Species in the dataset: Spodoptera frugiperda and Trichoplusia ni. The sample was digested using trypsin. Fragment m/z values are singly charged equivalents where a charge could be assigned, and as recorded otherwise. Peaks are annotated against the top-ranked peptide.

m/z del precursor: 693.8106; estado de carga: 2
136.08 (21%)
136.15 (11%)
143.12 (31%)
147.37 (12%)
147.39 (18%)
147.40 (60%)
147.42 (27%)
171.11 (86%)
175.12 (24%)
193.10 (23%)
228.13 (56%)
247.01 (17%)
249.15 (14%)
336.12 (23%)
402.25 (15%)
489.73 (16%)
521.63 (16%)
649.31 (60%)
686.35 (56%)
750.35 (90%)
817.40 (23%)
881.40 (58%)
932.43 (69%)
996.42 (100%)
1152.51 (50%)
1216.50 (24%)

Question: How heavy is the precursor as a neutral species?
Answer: Neutral mass: 1385.607 Da; formula: (m/z − 1.00728) × 2.

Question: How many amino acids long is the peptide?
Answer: The peptide has 13 residues.

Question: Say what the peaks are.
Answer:
ion	m/z
y1 +R	175.12
y6	649.31
y7 +T	750.35
y8 +M	881.40
y9 +D	996.42
y11 +GY	1216.50
b2 +VA	171.11
b3 +G	228.13
y7-CH4SO	686.35
y8-CH4SO	817.40
y9-CH4SO	932.43
y11-CH4SO	1152.51
a2	143.12
int GYD	336.12
imm Y	136.08

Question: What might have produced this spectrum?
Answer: VAGYDMTGM[Oxidation]AAQR
Estimated probability: 99%